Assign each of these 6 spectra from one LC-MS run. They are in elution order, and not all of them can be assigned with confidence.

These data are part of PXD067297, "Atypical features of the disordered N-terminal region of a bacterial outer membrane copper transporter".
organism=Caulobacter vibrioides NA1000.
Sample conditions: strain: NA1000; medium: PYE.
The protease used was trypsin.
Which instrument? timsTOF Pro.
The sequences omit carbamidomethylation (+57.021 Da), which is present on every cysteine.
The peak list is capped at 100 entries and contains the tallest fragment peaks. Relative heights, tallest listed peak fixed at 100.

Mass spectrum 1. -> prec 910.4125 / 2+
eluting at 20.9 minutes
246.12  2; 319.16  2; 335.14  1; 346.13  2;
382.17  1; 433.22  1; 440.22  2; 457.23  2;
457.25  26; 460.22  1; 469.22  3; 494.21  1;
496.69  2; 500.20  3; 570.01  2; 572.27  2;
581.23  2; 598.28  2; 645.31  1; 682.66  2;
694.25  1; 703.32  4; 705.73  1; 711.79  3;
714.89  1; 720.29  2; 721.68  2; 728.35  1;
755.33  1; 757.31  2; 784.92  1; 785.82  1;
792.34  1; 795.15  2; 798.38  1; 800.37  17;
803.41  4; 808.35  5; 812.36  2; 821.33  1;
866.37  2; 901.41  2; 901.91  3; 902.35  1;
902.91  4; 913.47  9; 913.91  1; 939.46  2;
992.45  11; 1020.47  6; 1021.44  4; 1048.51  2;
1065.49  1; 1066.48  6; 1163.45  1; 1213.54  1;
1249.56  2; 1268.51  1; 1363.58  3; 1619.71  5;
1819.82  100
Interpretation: VTYNGGYAGHPMDPNAR (confidence 0.90)
Ions assigned:
parent	1819.82
y4	457.25
y7	800.37
a10	992.45
b10	1020.47
y15	1619.71
b8-H2O	808.35
y6	703.32
parent-NH3^2	901.91
b13	1363.58
y8^2	469.22
parent-H2O^2	901.41
y4-NH3	440.22
b9-NH3	866.37
y5	572.27
b4-H2O	460.22
y10	1065.49
YNG internal	335.14
b7	755.33

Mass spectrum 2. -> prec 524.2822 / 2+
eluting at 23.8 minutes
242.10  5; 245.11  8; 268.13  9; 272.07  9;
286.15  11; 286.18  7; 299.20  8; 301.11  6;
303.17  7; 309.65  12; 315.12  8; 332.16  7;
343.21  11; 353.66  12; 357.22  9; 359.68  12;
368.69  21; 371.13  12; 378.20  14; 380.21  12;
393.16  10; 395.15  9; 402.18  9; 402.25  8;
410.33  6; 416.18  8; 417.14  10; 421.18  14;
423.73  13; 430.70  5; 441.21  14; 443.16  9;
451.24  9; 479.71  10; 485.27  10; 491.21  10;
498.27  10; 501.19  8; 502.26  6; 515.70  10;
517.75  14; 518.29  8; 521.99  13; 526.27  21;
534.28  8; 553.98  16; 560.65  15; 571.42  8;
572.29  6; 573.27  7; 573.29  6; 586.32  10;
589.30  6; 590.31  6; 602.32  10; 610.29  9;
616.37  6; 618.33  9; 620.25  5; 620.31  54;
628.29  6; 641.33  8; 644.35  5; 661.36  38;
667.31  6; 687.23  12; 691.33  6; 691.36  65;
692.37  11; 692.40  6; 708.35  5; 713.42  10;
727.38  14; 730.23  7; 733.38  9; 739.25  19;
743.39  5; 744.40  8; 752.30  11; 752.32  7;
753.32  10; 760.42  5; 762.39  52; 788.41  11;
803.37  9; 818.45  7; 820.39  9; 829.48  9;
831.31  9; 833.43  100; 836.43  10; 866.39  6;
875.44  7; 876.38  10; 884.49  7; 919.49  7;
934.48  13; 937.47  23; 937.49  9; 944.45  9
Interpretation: LTAAASMVGAR (confidence 0.99)
Ions assigned:
y9	833.43
y7	691.36
y6	620.31
y8	762.39
b8-H2O	727.38
y10	934.48
y3	303.17
b3	286.18

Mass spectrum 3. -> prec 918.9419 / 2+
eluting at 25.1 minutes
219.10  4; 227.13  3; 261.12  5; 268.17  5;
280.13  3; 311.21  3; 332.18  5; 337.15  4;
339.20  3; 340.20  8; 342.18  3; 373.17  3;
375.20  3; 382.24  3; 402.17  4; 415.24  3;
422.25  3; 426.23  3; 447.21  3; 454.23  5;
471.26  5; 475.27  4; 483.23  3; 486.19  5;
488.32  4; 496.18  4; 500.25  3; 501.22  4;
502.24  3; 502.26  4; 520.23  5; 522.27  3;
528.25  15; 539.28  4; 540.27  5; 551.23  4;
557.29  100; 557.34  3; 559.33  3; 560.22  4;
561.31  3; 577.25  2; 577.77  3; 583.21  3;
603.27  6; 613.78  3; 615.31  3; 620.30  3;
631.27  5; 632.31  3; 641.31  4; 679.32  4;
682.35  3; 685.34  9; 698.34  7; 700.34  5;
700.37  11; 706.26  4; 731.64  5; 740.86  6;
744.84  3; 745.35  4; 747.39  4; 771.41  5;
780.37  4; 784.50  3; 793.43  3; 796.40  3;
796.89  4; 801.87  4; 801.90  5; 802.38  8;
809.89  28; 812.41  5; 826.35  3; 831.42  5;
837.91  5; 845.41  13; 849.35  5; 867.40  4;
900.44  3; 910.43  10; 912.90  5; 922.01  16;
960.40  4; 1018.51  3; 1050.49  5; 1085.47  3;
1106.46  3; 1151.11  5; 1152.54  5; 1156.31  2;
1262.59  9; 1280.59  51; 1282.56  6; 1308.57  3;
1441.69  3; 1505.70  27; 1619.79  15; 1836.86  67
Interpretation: EAHAAAQTSGDLQPQLAE (confidence 0.98)
Ions assigned:
y5	557.29
b13	1280.59
b16^2	809.89
b15	1505.70
y16-NH3	1619.79
b17^2	845.41
parent-NH3^2	910.43
y6	685.34
b13-H2O	1262.59
b12	1152.54
b11^2	520.23
y3	332.18
DLQP internal	454.23
y5-NH3	540.27
b8	780.37
b9	867.40
y2	219.10
y5-H2O	539.28
b7	679.32
SGDL internal	373.17
AAAQ internal	342.18
b15-NH3^2	744.84

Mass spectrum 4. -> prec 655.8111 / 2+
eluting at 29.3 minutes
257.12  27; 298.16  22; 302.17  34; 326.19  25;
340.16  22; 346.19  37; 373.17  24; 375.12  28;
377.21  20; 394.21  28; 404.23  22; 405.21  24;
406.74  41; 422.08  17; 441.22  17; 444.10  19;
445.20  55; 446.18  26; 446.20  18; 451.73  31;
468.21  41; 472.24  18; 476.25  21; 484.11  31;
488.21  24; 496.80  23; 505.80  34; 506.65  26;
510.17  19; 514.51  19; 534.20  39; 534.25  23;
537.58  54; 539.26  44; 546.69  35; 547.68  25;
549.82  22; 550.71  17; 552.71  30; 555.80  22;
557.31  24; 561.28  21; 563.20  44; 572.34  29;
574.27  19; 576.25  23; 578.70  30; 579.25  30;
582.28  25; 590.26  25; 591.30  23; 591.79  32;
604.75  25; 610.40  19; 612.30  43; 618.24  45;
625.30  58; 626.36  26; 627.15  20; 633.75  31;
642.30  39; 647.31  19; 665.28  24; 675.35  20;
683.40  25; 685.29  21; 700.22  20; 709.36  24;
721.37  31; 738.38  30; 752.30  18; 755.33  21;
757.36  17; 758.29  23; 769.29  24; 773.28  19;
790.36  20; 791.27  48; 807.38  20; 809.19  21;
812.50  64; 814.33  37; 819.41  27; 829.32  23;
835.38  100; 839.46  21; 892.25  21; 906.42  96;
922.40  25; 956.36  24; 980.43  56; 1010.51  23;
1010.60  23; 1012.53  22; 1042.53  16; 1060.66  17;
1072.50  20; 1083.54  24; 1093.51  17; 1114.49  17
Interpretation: unidentified

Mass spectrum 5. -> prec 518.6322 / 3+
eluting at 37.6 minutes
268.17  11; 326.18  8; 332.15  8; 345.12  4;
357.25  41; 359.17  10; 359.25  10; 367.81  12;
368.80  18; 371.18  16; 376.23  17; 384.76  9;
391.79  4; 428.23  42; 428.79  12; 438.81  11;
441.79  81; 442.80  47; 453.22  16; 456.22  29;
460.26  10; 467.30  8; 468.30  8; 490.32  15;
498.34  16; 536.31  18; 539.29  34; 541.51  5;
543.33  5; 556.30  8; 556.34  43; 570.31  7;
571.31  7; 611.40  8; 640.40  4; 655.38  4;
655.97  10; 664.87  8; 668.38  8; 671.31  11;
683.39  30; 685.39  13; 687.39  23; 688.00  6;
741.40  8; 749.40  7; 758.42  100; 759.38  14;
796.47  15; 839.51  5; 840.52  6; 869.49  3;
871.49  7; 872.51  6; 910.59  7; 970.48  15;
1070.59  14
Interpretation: KVPPGGFIAMAQPLK (confidence 0.90)
Ions assigned:
y7	758.42
y5	556.34
y3	357.25
b7	683.39
y6	687.39
b6	536.31
b8	796.47
y4-H2O	467.30
y7-NH3	741.40
y8	871.49

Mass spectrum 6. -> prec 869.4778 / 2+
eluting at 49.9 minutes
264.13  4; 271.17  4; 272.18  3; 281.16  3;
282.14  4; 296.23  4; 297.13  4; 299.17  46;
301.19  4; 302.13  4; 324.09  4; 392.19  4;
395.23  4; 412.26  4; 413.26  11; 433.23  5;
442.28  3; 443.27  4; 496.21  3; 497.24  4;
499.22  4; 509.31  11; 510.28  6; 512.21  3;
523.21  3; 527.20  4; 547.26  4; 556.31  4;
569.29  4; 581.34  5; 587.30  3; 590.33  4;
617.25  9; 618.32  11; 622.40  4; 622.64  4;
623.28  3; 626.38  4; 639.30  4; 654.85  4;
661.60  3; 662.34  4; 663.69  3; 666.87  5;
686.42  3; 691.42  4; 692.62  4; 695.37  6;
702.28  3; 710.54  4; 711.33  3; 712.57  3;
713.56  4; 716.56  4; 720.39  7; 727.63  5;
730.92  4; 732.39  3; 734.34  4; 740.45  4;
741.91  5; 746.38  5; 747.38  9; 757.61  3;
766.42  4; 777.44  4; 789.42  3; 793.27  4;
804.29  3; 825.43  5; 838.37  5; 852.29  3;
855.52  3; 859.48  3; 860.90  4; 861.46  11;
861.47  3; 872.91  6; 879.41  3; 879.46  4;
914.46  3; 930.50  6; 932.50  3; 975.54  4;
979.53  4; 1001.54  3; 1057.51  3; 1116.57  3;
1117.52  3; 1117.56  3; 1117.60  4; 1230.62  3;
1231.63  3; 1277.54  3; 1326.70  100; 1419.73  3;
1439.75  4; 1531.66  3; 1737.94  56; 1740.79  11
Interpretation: NAILPIDAAIQSNLRE (confidence 0.99)
Ions assigned:
y12	1326.70
parent	1737.94
b3	299.17
y5	618.32
b5	509.31
y13^2	720.39
y8	930.50
y6	746.38
b4	412.26
b3-NH3	282.14
b4-NH3	395.23
b6	622.40
y12-H2O^2	654.85
b10-NH3	975.54
a3	271.17
y10 M+1	1117.56
b3-H2O	281.16
y9	1001.54
b9-H2O	861.47
y10	1116.57